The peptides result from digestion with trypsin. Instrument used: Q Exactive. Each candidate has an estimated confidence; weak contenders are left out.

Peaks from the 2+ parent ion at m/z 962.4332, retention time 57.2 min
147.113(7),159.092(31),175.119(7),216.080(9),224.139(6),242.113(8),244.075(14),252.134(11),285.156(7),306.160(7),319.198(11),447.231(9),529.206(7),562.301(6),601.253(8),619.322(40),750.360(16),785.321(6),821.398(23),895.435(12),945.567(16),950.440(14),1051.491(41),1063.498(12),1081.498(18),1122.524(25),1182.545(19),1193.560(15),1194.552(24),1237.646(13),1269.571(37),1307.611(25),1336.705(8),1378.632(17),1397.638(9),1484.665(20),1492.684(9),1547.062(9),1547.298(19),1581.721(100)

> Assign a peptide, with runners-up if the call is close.
- GSTWNANAATEAMGGWATK - almost certain

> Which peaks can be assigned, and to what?
m/z 147.113: y1
m/z 159.092: Imm-W
m/z 319.198: y3
m/z 529.206: b5-17
m/z 562.301: y5
m/z 619.322: y6
m/z 750.360: y7
m/z 785.321: b8-17
m/z 821.398: y8
m/z 950.440: y9
m/z 1051.491: y10
m/z 1122.524: y11
m/z 1193.560: y12
m/z 1307.611: y13
m/z 1378.632: y14
m/z 1492.684: y15

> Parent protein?
Glucose/galactose-binding lipoprotein (mglB, A0A0B7GVQ8, Treponema phagedenis), residues 164 to 182 (shared; other genes: 4).